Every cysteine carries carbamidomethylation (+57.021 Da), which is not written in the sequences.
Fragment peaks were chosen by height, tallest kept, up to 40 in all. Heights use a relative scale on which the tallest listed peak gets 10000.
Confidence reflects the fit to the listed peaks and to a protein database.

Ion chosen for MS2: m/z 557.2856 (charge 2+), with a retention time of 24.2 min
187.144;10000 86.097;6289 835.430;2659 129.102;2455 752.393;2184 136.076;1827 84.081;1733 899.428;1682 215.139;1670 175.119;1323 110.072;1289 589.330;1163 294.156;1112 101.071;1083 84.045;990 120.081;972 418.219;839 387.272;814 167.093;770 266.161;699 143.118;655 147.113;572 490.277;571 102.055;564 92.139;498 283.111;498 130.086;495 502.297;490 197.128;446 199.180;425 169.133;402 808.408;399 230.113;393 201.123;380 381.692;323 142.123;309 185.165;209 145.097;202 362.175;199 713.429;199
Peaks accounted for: y1 175.12 | y3 387.27 | y4 502.30 | y5 589.33 | y6 752.39 | y7 899.43 | b2 215.14 | b3 362.18 | y7-CH4SO 835.43 | b2-H2O 197.13 | a2 187.14 | immonium L/I 86.10 | immonium Y 136.08
Call: TIM[Oxidation]YSDVIR
Conf.: very strong, 99%
Intensity explained: 62% | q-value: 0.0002 | Protein match: Formate acetyltransferase (pflB, C7G8N9) | Protein positions: 220-228 | Precursor neutral mass: 1112.557 Da

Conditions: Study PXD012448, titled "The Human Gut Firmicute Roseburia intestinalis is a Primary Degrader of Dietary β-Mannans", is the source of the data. Origin (species): Roseburia intestinalis L1-82. Proteolytic enzyme: trypsin. The fragmentation method was HCD, and the measurements were made on Q Exactive.